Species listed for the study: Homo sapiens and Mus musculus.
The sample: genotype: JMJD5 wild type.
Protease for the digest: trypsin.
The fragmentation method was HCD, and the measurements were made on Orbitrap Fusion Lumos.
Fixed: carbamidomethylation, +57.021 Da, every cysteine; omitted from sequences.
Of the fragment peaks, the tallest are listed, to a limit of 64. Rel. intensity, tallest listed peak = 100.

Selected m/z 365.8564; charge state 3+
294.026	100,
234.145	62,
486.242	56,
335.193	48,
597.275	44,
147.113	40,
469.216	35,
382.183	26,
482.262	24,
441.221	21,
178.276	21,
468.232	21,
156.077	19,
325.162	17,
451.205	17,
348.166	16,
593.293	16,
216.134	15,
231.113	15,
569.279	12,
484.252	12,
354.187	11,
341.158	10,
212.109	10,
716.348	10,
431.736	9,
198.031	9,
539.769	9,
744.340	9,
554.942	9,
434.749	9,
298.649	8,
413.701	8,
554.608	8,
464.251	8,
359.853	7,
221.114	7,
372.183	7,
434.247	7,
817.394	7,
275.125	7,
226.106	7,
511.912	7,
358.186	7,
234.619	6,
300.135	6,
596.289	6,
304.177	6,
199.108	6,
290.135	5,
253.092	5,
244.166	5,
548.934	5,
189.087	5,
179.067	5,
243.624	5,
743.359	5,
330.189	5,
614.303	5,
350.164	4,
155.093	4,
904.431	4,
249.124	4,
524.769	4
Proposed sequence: QGRGSQFTSK
Est. probability: 99%
Modified residues: none
Chemical formula: C45H74N16O16
Theoretical neutral mass: 1094.5469 Da
Intensity explained: 55%
Identified fragments:
147.113  y1
189.087  int TS
216.134  y2-H2O
231.113  int FT-H2O
234.145  y2
234.619  b5-H2O++
243.624  b5++
249.124  int FT
298.649  b6-H2O++
325.162  b3-NH3
335.193  y3
358.186  int GRGS
359.853  precursor-H2O+++
372.183  b7-H2O++
382.183  b4-NH3
464.251  y4-H2O
468.232  b5-H2O
469.216  b5-NH3
482.262  y4
484.252  y9++
486.242  b5
593.293  y5-NH3
596.289  b6-H2O
597.275  b6-NH3
614.303  b6
743.359  b7-H2O
744.340  b7-NH3